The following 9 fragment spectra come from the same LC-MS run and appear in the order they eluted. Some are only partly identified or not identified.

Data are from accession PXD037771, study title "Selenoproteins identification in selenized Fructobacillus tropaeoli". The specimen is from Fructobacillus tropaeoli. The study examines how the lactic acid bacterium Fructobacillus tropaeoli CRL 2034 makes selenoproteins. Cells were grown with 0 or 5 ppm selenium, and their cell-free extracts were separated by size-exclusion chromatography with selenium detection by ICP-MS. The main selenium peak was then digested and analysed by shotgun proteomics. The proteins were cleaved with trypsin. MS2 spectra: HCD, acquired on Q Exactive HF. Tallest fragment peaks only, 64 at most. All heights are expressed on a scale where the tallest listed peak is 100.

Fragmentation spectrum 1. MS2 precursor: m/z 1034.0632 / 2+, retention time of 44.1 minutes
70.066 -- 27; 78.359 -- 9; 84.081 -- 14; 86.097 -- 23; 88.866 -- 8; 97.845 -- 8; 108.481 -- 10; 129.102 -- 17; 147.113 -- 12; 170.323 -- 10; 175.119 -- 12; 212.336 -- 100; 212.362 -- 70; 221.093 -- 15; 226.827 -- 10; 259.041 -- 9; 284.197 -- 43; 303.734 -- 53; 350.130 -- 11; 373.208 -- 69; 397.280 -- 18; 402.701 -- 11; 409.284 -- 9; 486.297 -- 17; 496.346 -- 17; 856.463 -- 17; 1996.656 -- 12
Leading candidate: AVIIVGGATGSIGDPRPTTER (prob. 90%)
Modifications: none
Formula: C88H151N27O30
Species: Fructobacillus tropaeoli
Identified fragments:
mz,ion
70.066,imm P
86.097,imm L/I
175.119,y(1)+
284.197,b(3)+
397.280,b(4)+
496.346,b(5)+
856.463,y(7)+

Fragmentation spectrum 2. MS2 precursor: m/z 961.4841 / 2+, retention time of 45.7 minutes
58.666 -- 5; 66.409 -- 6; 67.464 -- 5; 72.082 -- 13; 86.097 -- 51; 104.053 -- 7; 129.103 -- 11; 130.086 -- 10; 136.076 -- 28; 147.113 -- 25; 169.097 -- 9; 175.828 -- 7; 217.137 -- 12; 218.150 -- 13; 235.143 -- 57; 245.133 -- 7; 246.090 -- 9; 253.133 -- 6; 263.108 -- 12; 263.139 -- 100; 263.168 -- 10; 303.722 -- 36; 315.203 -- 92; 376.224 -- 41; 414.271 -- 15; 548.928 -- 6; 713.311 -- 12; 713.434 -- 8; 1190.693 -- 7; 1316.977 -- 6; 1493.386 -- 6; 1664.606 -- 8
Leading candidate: YVIMNLDDDTKAEVPAK (prob. 90%)
Modifications: none
Formula: C84H136N20O29S
Species: Fructobacillus tropaeoli
Identified fragments:
mz,ion
72.082,imm V
86.097,imm L/I
104.053,imm M
129.103,y(1)-H2O+
130.086,y(1)-NH3+
136.076,imm Y
147.113,y(1)+
169.097,internal-PA
217.137,internal-IM-CO
218.150,y(2)+
235.143,a(2)+
245.133,internal-IM
246.090,internal-MN
263.139,b(2)+
315.203,y(3)+
376.224,b(3)+
414.271,y(4)+

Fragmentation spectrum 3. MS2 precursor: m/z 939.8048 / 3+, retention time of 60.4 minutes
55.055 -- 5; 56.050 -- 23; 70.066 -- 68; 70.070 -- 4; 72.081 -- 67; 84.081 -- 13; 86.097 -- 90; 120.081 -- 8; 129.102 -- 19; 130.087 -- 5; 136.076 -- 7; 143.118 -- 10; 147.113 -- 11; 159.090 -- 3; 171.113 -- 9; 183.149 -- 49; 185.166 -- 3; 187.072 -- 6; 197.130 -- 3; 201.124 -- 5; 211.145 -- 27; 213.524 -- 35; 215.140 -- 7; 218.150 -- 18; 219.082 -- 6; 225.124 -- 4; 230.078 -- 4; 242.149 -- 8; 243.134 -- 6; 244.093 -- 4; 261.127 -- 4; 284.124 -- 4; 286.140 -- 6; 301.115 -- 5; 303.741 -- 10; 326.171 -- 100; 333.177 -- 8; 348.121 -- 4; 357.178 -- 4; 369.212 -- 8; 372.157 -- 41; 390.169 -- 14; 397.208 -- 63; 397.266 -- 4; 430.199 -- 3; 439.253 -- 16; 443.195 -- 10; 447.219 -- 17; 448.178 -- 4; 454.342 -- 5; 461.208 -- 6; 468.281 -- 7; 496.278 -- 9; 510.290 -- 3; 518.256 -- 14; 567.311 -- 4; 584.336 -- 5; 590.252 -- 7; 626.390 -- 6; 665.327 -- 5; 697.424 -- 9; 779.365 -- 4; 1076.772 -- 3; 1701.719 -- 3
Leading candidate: ELM(+15.99)AEAGDKLVLPIDAVAADNFANDAK (prob. 90%)
Modifications: oxidation on M3
Formula: C122H197N31O43S
Species: Fructobacillus tropaeoli
Identified fragments:
mz,ion
70.066,imm P
72.081,imm V
84.081,imm K-NH3
86.097,imm L/I
120.081,imm F
129.102,y(1)-H2O+
130.087,y(1)-NH3+
143.118,internal-AV-CO
147.113,y(1)+
171.113,internal-AV
183.149,internal-LP-CO
187.072,internal-DA
201.124,y(2)-NH3+
211.145,internal-LP
215.140,a(2)+
218.150,y(2)+
219.082,internal-M(+15.99)A
225.124,b(2)-H2O+
230.078,internal-DN
242.149,internal-AVA
243.134,b(2)+
244.093,internal-AGD
261.127,internal-LM(+15.99)
286.140,internal-DAV
301.115,internal-ADN
326.171,b(3)-CH4SO+
333.177,y(3)+
348.121,internal-M(+15.99)AE
357.178,internal-DAVA
372.157,b(3)-H2O+
390.169,b(3)+
397.208,b(4)-CH4SO+
430.199,y(4)-NH3+
439.253,internal-LPID
443.195,b(4)-H2O+
447.219,y(4)+
454.342,internal-KLVL
461.208,b(4)+
496.278,internal-PIDAV
518.256,y(5)+
567.311,internal-PIDAVA
590.252,b(5)+
665.327,y(6)+
779.365,y(7)+

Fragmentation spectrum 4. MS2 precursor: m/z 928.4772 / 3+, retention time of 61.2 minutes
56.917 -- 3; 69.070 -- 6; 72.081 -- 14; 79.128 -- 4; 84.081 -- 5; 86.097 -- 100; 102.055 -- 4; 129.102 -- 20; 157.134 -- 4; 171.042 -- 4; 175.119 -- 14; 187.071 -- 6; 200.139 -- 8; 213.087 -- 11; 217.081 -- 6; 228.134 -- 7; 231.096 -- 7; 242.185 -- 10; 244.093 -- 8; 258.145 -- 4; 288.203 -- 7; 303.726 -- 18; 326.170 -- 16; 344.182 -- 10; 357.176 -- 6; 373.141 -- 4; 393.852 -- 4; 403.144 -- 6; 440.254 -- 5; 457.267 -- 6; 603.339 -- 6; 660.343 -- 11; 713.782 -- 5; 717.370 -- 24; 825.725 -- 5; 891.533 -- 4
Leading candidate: ETILKPDVTDADAIENIDIGGPSMLR (prob. 90%)
Modifications: none
Formula: C119H199N31O43S
Species: Fructobacillus tropaeoli
Identified fragments:
mz,ion
72.081,imm V
84.081,imm K-NH3
86.097,imm L/I
102.055,a(1)+
175.119,y(1)+
187.071,internal-DA
200.139,internal-NI-CO
213.087,b(2)-H2O+
217.081,internal-TD
228.134,internal-NI
231.096,b(2)+
242.185,internal-LK
244.093,internal-EN
288.203,y(2)+
326.170,b(3)-H2O+
344.182,b(3)+
357.176,internal-IEN
403.144,internal-TDAD
457.267,b(4)+
660.343,y(6)+
717.370,y(7)+

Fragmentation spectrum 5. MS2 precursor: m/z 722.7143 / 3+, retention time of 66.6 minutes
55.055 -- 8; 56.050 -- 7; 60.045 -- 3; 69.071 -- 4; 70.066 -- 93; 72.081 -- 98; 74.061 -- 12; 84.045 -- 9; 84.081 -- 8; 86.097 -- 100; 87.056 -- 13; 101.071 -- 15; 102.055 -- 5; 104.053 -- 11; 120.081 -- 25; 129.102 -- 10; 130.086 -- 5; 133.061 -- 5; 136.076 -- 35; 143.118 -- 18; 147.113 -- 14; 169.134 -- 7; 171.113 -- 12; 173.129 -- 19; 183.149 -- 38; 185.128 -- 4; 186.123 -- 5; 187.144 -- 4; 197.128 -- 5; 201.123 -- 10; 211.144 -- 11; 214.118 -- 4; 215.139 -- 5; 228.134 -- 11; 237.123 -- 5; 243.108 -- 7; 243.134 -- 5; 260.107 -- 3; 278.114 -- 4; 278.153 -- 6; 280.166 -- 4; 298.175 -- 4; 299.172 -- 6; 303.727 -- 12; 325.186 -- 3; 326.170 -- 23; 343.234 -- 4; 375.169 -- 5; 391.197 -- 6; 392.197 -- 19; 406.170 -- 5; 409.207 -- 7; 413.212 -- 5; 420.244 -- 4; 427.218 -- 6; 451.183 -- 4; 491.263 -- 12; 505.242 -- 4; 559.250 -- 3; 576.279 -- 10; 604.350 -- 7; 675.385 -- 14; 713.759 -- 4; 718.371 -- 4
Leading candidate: AVQNYLNVPIDTYALVNMK (prob. 99%)
Modifications: none
Formula: C98H156N24O29S
Species: Fructobacillus tropaeoli
Identified fragments:
mz,ion
70.066,imm P
72.081,imm V
74.061,y(1)++
84.045,imm Q-NH3
84.081,imm K-NH3
86.097,imm L/I
87.056,imm N
101.071,imm Q
104.053,imm M
129.102,y(1)-H2O+
130.086,y(1)-NH3+
136.076,imm Y
143.118,a(2)+
147.113,y(1)+
169.134,internal-VP-CO
171.113,b(2)+
183.149,internal-PI-CO
185.128,internal-AL
186.123,internal-NV-CO
197.128,internal-VP
211.144,internal-PI
214.118,internal-NV
228.134,internal-VQ
243.108,internal-QN
278.114,internal-NY
278.153,y(2)+
299.172,b(3)+
326.170,internal-PID
375.169,y(3)-NH3+
391.197,internal-NYL
392.197,y(3)+
406.170,internal-QNY
413.212,b(4)+
427.218,internal-PIDT
451.183,internal-DTYA
491.263,y(4)+
505.242,internal-VQNY
559.250,b(5)-NH3+
576.279,b(5)+
604.350,y(5)+
675.385,y(6)+

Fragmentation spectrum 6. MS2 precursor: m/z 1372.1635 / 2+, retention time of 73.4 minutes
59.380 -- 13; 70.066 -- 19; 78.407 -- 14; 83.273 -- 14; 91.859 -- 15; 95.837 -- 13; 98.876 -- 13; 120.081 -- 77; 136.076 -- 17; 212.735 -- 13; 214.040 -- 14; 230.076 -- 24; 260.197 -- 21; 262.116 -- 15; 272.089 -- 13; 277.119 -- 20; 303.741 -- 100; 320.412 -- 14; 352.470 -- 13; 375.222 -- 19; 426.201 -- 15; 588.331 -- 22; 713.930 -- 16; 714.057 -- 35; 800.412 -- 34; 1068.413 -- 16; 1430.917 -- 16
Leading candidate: DGGFEEYFTAPASVVYPIPDNVDLK (prob. 60%)
Identified fragments:
mz,ion
70.066,imm P
120.081,imm F
136.076,imm Y
230.076,b(3)+
260.197,y(2)+
262.116,internal-GGF
375.222,y(3)+
588.331,y(5)+
800.412,y(7)+

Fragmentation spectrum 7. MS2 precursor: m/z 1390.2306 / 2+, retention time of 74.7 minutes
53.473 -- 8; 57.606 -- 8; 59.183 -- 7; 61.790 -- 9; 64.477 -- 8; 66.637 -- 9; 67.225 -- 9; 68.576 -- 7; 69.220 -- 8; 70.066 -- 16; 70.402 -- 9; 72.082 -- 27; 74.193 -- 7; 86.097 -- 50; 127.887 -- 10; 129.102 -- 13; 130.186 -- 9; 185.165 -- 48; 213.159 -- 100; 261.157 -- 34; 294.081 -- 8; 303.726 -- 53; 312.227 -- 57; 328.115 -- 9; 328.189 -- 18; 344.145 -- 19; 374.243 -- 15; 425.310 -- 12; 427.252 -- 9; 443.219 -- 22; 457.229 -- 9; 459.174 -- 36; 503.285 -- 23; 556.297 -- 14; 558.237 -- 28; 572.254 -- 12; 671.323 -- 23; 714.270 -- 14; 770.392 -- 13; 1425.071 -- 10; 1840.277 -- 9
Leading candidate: LVVLDDDLVDPDTEIPLTEALEINK (prob. 90%)
Modifications: none
Formula: C123H203N27O45
Species: Fructobacillus tropaeoli
Identified fragments:
mz,ion
70.066,imm P
72.082,imm V
86.097,imm L/I
129.102,y(1)-H2O+
185.165,a(2)+
213.159,b(2)+
261.157,y(2)+
312.227,b(3)+
328.115,internal-DPD
344.145,internal-LDD
374.243,y(3)+
425.310,b(4)+
427.252,internal-VVLD
459.174,internal-LDDD
503.285,y(4)+
770.392,b(7)+

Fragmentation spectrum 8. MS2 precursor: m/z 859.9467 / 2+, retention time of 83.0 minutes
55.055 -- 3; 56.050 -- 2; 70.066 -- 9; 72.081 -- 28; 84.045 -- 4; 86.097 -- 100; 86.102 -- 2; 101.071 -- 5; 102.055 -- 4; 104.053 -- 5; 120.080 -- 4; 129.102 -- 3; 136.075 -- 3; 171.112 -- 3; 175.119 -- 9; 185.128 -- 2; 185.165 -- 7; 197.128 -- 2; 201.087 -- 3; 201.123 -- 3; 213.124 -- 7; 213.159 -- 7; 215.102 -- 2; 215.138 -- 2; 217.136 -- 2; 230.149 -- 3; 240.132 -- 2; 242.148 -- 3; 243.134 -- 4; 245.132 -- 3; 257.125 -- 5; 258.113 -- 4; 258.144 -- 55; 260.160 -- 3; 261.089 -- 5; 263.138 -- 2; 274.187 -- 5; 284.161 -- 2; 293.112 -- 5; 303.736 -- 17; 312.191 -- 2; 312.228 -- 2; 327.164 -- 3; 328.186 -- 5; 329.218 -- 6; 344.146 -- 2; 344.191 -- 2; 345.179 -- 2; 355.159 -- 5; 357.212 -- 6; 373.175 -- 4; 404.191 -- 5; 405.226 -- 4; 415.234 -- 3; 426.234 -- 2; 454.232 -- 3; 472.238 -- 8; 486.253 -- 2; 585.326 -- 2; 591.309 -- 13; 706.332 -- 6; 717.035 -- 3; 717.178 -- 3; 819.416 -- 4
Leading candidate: SGLVDLDTVLDWMVR (prob. 99%)
Modifications: none
Formula: C76H123N19O24S
Species: Fructobacillus tropaeoli
Identified fragments:
mz,ion
72.081,imm V
86.097,imm L/I
104.053,imm M
171.112,internal-GL
175.119,y(1)+
185.165,internal-LV-CO
201.123,internal-TV
213.159,internal-LV
215.102,internal-VD
230.149,a(3)+
240.132,b(3)-H2O+
258.144,b(3)+
274.187,y(2)+
328.186,internal-LVD
329.218,a(4)+
344.146,internal-DLD
357.212,b(4)+
405.226,y(3)+
454.232,b(5)-H2O+
472.238,b(5)+
585.326,b(6)+
591.309,y(4)+
706.332,y(5)+
819.416,y(6)+

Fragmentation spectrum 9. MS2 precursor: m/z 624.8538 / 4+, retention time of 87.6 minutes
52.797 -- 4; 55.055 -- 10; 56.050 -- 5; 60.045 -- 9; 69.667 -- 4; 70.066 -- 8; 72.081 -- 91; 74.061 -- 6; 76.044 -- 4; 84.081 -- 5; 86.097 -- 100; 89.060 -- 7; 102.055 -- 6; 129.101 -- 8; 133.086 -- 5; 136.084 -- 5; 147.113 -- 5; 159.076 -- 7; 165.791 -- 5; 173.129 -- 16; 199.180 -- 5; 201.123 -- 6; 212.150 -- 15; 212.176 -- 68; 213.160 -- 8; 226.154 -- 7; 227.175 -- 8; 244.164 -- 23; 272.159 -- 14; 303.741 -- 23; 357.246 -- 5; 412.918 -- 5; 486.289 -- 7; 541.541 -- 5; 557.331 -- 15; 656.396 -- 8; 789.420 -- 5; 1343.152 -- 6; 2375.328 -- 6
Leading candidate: SALQNAASVSALLLTTEAVVAELPK (prob. 90%)
Modifications: none
Formula: C110H190N28O37
Species: Fructobacillus tropaeoli
Identified fragments:
mz,ion
60.045,a(1)+
70.066,imm P
72.081,imm V
74.061,y(1)++
84.081,imm K-NH3
86.097,imm L/I
102.055,imm E
129.101,y(1)-H2O+
147.113,y(1)+
159.076,b(2)+
199.180,internal-LL-CO
226.154,y(2)-H2O+
227.175,internal-LL
244.164,y(2)+
272.159,b(3)+
357.246,y(3)+
486.289,y(4)+
557.331,y(5)+
656.396,y(6)+